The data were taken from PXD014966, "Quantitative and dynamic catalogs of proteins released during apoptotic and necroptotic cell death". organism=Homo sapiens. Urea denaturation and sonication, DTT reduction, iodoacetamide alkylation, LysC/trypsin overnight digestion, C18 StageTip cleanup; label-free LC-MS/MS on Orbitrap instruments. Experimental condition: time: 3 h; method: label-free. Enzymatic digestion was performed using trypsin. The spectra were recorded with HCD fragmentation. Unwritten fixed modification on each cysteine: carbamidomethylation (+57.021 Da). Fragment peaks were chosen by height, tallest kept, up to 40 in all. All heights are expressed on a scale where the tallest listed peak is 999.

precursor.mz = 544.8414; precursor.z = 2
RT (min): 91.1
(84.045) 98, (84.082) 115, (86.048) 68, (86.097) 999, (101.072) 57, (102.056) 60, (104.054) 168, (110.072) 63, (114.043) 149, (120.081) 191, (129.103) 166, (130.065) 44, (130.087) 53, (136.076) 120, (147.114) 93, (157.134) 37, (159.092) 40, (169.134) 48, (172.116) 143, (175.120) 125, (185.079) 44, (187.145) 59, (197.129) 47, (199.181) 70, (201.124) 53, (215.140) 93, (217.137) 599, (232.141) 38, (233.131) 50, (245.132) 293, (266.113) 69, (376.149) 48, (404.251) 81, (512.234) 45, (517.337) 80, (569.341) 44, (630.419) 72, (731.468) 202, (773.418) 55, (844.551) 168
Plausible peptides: {"MLITILGTVK": "confident"}
Modifications: none
Chemical formula: C50H93N11O13S
Calculated mass: 1087.6675 Da
Error: +0.7 ppm
Explained intensity: 66%
Backbone bonds with an ion: 6 of 9
Organism: Homo sapiens
Peaks accounted for: 84.082 = immonium K-NH3, 86.097 = immonium L/I, 104.054 = immonium M, 129.103 = y_1-H2O, 130.087 = y_1-NH3, 147.114 = y_1, 187.145 = internal IT-CO, 197.129 = internal IT-H2O, 201.124 = internal TV, 215.140 = internal IT, 217.137 = a_2, 245.132 = b_2, 404.251 = y_4, 517.337 = y_5, 630.419 = y_6, 731.468 = y_7, 844.551 = y_8